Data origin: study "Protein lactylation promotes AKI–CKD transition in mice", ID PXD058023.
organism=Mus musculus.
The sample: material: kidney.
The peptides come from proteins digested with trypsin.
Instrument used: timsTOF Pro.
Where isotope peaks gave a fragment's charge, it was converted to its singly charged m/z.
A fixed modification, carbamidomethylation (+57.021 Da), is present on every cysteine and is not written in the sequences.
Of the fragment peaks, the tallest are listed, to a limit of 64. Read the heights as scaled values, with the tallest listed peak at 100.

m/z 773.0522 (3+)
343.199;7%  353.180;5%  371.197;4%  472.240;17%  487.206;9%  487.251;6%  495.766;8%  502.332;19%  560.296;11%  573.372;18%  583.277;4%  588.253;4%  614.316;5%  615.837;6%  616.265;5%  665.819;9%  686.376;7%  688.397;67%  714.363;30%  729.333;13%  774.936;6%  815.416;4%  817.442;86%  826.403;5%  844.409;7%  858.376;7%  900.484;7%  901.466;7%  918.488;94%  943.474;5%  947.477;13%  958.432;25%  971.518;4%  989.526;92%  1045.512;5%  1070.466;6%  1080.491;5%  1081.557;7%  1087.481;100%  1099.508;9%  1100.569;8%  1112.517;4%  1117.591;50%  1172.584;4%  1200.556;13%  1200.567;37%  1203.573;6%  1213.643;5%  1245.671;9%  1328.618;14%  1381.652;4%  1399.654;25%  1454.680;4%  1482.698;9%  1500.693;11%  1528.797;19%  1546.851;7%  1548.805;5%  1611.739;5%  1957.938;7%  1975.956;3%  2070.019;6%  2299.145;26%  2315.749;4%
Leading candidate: TQLEELEDELQATEDAK(hib)LR
How sure: 90%
Also possible: nothing close
Formula: C97H161N25O40 | Calculated monoisotopic mass: 2316.1333 Da | Precursor mass error: +0.6 ppm | Explained intensity: 76% | Neutral mass: 2316.135 Da
Matched peaks:
ion	m/z
b3	343.199
b4	472.240
ELED internal	487.206
y3	502.332
y4	573.372
b5-H2O	583.277
y10++	615.837
a6	686.376
y5	688.397
b6	714.363
y6	817.442
y7-H2O	900.484
y7-NH3	901.466
y7	918.488
b8	958.432
y8-H2O	971.518
y8	989.526
b9-NH3	1070.466
b9	1087.481
y9-NH3	1100.569
y9	1117.591
b10	1200.567
y10-NH3	1213.643
b11	1328.618
b12-H2O	1381.652
b12	1399.654
b13-H2O	1482.698
b13	1500.693
b14-H2O	1611.739
y16-NH3	1957.938
y17-H2O	2070.019